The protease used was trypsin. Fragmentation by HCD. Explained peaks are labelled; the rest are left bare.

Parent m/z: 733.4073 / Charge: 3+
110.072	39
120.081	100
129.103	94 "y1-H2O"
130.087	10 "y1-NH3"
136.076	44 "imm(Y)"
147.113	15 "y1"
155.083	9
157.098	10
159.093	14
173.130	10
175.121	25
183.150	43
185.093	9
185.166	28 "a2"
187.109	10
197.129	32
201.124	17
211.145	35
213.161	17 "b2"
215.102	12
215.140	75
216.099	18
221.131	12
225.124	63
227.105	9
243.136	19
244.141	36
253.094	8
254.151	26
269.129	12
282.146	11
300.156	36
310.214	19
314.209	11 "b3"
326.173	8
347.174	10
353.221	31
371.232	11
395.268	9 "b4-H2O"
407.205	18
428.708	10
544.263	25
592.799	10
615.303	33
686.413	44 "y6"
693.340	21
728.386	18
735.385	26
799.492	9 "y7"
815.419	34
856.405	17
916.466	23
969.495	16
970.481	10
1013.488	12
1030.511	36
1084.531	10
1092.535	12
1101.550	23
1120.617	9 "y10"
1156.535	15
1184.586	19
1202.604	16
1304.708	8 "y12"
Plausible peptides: {"LVTVVNPGNPSGTYIPESLLK": "probable"}
Elemental formula: C100H164N24O31
Error: +0.3 ppm
Explained intensity: 20%
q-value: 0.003
Precursor neutral mass: 2197.200 Da